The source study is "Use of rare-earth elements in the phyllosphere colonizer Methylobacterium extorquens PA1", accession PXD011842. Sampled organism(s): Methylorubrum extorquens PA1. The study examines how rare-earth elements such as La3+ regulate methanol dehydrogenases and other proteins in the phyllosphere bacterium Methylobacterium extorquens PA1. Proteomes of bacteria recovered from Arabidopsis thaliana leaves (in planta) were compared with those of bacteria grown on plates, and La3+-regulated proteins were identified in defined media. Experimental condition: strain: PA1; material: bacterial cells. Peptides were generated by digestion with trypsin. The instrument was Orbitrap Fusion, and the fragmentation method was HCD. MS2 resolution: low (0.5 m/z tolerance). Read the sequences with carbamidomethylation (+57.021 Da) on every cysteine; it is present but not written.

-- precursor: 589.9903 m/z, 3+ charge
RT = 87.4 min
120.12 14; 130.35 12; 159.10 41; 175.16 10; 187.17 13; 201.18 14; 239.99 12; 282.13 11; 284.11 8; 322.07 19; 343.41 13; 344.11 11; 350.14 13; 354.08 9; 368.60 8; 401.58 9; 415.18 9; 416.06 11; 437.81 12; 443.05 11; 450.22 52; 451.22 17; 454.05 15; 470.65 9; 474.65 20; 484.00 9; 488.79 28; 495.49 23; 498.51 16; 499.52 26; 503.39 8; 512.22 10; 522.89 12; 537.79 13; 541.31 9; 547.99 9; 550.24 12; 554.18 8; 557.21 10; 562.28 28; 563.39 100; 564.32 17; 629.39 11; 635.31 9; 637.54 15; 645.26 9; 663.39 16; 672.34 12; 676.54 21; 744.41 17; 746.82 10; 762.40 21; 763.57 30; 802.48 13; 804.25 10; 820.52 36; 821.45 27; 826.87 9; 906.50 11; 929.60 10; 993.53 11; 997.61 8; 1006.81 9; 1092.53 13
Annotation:
- imm(F), 120.12
- imm(W), 159.10
- y1+, 175.16
- a3+, 284.11
- y2+, 322.07
- y3+, 450.22
- y3+ iso1, 451.22
- b9++, 503.39
- b10-H2O++, 537.79
- b5+, 562.28
- y4+, 563.39
- y4+ iso1, 564.32
- y5+, 676.54
- b7-H2O+, 744.41
- b7+, 762.40
- y6+, 763.57
- y7+, 820.52
- b10+, 1092.53
Suggested sequence: VPDHISLWGSLIQFR
Est. probability: 0.99
Modifications: none | Precursor mass error: +1.3 ppm | Cleavages seen: 9 of 14